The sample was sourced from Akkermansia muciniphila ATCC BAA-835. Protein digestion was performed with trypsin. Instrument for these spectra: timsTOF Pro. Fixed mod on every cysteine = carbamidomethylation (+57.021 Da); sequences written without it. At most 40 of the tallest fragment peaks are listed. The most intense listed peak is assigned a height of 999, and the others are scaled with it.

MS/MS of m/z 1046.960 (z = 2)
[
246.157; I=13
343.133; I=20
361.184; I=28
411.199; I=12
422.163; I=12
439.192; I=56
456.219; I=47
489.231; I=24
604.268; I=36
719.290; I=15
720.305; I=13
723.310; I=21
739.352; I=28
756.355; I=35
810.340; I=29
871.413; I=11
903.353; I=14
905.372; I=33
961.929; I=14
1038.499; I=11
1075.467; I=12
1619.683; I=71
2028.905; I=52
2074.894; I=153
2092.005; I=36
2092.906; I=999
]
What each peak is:
246.16	y2+
343.13	b4+
361.18	y3+
439.19	b5-NH3+
456.22	b5+
604.27	y5+
719.29	y6+
739.35	b7-H2O+
810.34	y14-H2O++
871.41	b9+
905.37	y7+
1075.47	b11+
1619.68	y14-H2O+
2092.91	prec+
Suggested sequence: GNGNIW[Oxidation]VGGM[Oxidation]GIWDDQDAR
Reliability: 0.75
Could also be: another sequence or form (0.25)
Precursor neutral mass: 2091.905 Da